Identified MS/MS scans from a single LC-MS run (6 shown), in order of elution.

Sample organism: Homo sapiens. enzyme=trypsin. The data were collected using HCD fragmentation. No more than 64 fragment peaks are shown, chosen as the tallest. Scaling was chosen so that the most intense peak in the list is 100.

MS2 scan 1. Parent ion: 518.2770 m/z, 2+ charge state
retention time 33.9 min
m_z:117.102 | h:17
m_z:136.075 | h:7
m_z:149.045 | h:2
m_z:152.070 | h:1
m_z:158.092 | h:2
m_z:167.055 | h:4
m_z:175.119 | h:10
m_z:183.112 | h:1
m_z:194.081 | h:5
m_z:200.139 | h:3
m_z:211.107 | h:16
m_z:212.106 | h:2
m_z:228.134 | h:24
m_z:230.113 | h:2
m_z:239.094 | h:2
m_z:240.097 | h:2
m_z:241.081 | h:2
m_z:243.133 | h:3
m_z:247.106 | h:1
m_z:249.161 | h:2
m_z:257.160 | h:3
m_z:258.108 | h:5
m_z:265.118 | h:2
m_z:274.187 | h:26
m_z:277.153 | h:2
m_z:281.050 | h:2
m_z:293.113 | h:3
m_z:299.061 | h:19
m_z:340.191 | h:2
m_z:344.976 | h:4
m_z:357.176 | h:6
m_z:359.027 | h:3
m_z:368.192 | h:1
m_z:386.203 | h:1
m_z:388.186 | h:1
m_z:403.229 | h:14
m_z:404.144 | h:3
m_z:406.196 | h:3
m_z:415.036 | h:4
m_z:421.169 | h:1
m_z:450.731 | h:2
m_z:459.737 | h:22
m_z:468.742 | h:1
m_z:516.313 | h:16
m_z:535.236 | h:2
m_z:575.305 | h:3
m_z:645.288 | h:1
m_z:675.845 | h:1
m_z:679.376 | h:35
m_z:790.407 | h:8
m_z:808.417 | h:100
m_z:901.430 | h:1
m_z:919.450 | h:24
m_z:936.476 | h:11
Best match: VQEYLEVR
Match confidence: 0.99
Measured neutral mass: 1034.539 Da
Peak annotations: {"136.08": "imm. Y", "158.09": "y1-NH3+", "175.12": "y1+", "200.14": "a2+", "211.11": "b2-NH3+", "228.13": "b2+", "230.11": "int QE-CO", "240.10": "int QE-H2O", "243.13": "int LE", "249.16": "int YL-CO", "257.16": "y2-NH3+", "258.11": "int QE", "265.12": "int EY-CO", "274.19": "y2+", "277.15": "int YL", "293.11": "int EY", "340.19": "y5++", "357.18": "b3+", "386.20": "y3-NH3+", "388.19": "int EYL-H2O", "403.23": "y3+", "406.20": "int EYL", "421.17": "int QEY", "459.74": "y7-H2O++", "468.74": "y7++", "516.31": "y4+", "535.24": "int EYLE", "679.38": "y5+", "790.41": "y6-H2O+", "808.42": "y6+", "919.45": "y7-NH3+", "936.48": "y7+"}

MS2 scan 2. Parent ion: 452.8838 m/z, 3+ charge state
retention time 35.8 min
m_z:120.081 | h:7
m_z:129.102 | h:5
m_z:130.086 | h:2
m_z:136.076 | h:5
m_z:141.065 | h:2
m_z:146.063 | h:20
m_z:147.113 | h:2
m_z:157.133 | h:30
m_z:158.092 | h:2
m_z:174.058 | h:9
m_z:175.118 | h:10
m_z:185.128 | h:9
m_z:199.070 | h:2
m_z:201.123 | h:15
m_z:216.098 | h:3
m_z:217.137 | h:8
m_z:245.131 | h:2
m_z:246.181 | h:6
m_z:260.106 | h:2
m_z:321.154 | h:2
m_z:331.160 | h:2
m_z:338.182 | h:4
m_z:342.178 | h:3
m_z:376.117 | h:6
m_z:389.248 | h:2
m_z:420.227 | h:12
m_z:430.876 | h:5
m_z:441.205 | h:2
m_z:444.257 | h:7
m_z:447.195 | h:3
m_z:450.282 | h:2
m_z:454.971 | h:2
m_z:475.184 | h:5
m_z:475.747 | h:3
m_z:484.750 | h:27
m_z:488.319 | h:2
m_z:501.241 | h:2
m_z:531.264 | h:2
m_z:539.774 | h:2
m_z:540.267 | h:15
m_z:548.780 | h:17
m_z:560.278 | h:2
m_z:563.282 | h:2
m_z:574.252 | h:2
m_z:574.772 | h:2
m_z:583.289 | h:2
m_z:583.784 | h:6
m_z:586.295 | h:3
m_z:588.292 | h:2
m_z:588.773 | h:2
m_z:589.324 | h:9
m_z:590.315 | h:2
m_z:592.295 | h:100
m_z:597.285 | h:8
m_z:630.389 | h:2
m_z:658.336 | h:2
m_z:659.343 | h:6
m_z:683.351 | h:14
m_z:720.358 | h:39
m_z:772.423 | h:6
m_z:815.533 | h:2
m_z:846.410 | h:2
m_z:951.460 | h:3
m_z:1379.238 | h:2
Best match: (+42.01)-MSQERPTFYR
Match confidence: 0.99
Measured neutral mass: 1355.630 Da
Peak annotations: {"120.08": "imm. F", "136.08": "imm. Y", "146.06": "a1+", "158.09": "y1-NH3+", "174.06": "b1+", "175.12": "y1+", "216.10": "int SQ", "321.15": "y2-NH3+", "338.18": "y2+", "342.18": "y5++", "420.23": "y6++", "475.75": "y7-H2O++", "484.75": "y7++", "501.24": "int SQER", "539.77": "y8-H2O++", "540.27": "y8-NH3++", "548.78": "y8++", "583.29": "y9-H2O++", "583.78": "y9-NH3++", "586.30": "y4+", "592.30": "y9++", "683.35": "y5+", "951.46": "y7-NH3+"}

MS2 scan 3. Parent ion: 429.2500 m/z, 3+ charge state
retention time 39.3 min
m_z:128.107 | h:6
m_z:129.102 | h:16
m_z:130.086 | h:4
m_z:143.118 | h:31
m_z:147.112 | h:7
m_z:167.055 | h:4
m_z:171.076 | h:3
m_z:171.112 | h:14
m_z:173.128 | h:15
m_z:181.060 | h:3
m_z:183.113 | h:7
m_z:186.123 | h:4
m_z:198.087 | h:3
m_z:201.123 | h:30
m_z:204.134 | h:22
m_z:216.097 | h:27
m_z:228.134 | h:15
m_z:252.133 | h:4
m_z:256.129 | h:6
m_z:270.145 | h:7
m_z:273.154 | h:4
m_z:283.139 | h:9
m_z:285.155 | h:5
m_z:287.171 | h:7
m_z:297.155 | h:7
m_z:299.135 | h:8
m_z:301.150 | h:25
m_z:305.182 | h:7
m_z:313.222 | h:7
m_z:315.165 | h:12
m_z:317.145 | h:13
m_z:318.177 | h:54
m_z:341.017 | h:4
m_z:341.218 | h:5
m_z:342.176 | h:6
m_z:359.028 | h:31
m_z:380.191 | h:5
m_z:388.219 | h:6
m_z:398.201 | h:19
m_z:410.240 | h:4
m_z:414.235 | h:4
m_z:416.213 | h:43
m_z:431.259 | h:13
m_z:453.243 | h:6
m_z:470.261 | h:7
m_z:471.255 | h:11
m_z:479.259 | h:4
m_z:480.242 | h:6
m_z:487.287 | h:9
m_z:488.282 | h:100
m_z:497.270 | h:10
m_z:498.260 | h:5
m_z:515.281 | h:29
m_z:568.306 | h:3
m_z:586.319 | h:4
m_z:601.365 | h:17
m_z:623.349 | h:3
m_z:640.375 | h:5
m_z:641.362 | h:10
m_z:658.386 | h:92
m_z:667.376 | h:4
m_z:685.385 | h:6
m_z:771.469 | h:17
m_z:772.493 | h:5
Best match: VTSQVLGLGINGK
Match confidence: 0.90
Measured neutral mass: 1284.728 Da
Peak annotations: {"129.10": "y1-H2O+", "130.09": "y1-NH3+", "143.12": "int LG-CO", "147.11": "y1+", "171.11": "int LG", "173.13": "a2+", "183.11": "b2-H2O+", "186.12": "y2-H2O+", "198.09": "int SQ-H2O", "201.12": "b2+", "204.13": "y2+", "216.10": "int SQ", "228.13": "int QV", "270.15": "b3-H2O+", "285.16": "int GIN", "297.16": "int SQV-H2O", "299.14": "int TSQ-H2O", "301.15": "y3-NH3+", "315.17": "int SQV", "317.15": "int TSQ", "318.18": "y3+", "341.22": "int QVL", "342.18": "int GING", "388.22": "a4+", "398.20": "b4-H2O+", "414.24": "y4-NH3+", "416.21": "b4+", "431.26": "y4+", "471.26": "y5-NH3+", "487.29": "a5+", "488.28": "y5+", "497.27": "b5-H2O+", "498.26": "b5-NH3+", "515.28": "b5+", "601.37": "y6+", "641.36": "y7-NH3+", "658.39": "y7+", "667.38": "b7-H2O+", "685.39": "b7+", "771.47": "y8+"}

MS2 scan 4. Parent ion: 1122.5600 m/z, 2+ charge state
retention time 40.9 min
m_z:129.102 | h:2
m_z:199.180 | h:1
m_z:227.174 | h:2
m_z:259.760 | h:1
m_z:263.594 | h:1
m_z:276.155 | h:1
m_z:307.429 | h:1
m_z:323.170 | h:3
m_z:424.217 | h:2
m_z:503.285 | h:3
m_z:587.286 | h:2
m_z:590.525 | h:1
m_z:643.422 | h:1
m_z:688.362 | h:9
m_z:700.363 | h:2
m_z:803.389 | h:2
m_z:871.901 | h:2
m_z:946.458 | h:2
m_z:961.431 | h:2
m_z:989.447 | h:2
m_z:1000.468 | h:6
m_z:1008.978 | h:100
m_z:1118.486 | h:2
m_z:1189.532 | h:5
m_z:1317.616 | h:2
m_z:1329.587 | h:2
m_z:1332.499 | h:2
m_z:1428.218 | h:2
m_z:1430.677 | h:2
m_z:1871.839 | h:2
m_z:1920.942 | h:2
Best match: LIPPQTYLQAEGEDGQNLEK picked at isotope +1
Match confidence: 0.90
Measured neutral mass: 2243.105 Da (M+1 peak)
Peak annotations: {"129.10": "y1-H2O+", "199.18": "a2+", "227.17": "b2+", "276.16": "y2+", "323.17": "int PPQ", "424.22": "int PPQT", "503.29": "y4+", "587.29": "int PPQTY", "688.36": "y6+", "700.36": "int PPQTYL", "803.39": "y7+", "989.45": "y9+", "1000.47": "y18-NH3++", "1008.98": "y18++", "1118.49": "y10+", "1189.53": "y11+", "1430.68": "y13+"}

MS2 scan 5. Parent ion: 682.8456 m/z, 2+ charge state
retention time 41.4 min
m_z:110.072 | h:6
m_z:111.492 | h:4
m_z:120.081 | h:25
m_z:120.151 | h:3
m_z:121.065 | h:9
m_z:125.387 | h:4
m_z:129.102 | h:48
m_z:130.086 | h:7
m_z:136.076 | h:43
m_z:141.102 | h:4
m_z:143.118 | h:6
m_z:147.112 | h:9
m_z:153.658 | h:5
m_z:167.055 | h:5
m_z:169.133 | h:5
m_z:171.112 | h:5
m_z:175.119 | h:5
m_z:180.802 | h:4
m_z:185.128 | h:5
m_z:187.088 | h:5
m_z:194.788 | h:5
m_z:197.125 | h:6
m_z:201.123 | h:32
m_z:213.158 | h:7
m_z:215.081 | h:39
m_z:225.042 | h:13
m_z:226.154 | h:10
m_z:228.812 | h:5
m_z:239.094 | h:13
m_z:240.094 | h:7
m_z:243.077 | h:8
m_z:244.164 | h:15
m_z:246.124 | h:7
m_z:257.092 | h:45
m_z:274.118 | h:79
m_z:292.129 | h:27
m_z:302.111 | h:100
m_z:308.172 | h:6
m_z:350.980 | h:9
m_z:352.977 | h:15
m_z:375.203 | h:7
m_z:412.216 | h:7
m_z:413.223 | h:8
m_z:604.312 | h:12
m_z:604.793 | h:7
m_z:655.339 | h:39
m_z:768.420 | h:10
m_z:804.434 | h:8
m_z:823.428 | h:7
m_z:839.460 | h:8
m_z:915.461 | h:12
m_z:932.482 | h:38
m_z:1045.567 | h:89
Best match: (+42.01)-NYIQSLTQMPK
Match confidence: 0.99
Measured neutral mass: 1363.677 Da
Peak annotations: {"129.10": "y1-H2O+", "130.09": "y1-NH3+", "136.08": "imm. Y", "147.11": "y1+", "201.12": "int SL", "226.15": "y2-H2O+", "244.16": "y2+", "292.13": "a2+", "302.11": "b2-H2O+", "375.20": "y3+", "604.31": "y5+", "804.43": "y7+", "915.46": "y8-NH3+", "932.48": "y8+", "1045.57": "y9+"}

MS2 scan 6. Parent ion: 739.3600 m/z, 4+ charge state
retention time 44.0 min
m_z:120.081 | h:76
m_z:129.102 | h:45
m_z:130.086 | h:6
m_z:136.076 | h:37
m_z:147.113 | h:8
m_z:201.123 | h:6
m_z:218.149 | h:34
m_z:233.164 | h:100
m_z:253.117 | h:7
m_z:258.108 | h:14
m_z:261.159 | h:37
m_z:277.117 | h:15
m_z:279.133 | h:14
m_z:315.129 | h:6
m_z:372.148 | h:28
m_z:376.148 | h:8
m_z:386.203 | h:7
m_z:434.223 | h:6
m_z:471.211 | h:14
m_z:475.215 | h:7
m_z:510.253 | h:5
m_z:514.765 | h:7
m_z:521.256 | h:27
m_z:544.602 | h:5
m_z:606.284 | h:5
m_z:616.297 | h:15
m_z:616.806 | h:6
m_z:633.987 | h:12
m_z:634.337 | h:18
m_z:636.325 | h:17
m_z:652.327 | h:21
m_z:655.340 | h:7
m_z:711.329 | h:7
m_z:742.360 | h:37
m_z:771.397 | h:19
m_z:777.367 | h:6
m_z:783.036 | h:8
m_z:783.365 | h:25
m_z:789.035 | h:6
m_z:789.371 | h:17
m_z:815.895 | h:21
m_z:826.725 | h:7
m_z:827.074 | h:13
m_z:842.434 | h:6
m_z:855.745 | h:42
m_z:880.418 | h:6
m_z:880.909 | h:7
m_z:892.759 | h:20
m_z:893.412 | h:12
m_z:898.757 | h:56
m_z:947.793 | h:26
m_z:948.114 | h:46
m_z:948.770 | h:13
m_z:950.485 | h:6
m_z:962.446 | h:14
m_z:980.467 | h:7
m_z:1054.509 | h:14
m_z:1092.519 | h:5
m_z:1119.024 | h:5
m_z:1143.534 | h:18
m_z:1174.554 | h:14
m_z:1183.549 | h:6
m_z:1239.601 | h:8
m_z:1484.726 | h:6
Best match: LFESIQEGKYEFPDKDWAHISSEAK
Match confidence: 0.99
Measured neutral mass: 2953.411 Da
Peak annotations: {"120.08": "imm. F", "129.10": "y1-H2O+", "130.09": "y1-NH3+", "136.08": "imm. Y", "147.11": "y1+", "201.12": "y2-NH3+", "218.15": "y2+", "233.16": "a2+", "258.11": "int QE", "261.16": "b2+", "277.12": "int FE", "315.13": "int QEG", "386.20": "y7++", "434.22": "y4+", "514.77": "y9++", "521.26": "y5+", "634.34": "y6+", "636.33": "y11++", "742.36": "y13++", "771.40": "y7+", "789.04": "y20+++", "789.37": "y20+++ iso1", "815.90": "y14++", "826.73": "y21+++", "842.43": "y8+", "855.75": "y22+++", "880.42": "y15++", "898.76": "y23+++", "947.79": "y24+++", "1054.51": "y18++", "1092.52": "b18++", "1119.02": "y19++", "1143.53": "y10+", "1174.55": "y20-NH3++", "1239.60": "y21++"}